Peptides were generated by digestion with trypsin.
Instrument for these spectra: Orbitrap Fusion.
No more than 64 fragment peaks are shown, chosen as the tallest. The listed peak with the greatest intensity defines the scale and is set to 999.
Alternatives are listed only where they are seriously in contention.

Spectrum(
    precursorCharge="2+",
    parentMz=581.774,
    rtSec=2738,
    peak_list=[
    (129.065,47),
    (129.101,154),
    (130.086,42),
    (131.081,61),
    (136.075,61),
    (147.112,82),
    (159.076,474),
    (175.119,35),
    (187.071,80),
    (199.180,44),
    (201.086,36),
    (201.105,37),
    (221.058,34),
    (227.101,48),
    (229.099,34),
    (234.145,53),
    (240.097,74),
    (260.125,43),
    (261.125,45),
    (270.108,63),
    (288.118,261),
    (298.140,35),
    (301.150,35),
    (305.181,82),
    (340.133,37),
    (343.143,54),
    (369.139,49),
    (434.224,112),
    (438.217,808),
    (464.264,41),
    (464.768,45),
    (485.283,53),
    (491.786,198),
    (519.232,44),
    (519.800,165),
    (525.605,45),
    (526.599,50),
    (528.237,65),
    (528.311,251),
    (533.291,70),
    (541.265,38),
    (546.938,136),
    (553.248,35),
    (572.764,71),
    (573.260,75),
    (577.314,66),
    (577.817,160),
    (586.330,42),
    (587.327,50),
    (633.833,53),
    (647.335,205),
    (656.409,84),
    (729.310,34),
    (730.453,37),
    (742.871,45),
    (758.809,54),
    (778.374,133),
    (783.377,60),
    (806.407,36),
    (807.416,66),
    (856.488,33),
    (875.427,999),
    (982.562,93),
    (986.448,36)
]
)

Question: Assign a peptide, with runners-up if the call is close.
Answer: TGEPMNVEASK 0.99

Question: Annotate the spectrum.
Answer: {"129.101": "y1-H2O", "130.086": "y1-NH3", "131.081": "a2", "147.112": "y1", "159.076": "b2", "187.071": "int(GE)", "201.086": "int(EA)", "201.105": "int(PM-CO)", "227.101": "int(EP)", "229.099": "int(PM)", "234.145": "y2", "260.125": "a3", "270.108": "b3-H2O", "288.118": "b3", "305.181": "y3", "343.143": "int(PMN)", "434.224": "y4", "438.217": "y8++", "533.291": "y5", "572.764": "p-H2O++", "573.260": "p-NH3++", "647.335": "y6", "778.374": "y7", "875.427": "y8"}

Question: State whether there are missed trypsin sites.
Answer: No missed cleavages.

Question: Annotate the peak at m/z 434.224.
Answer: The peak at m/z 434.224 belongs to y4, i.e. the last 4 residues (EASK), charge 1+.

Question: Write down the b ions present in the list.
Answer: b2 and b3.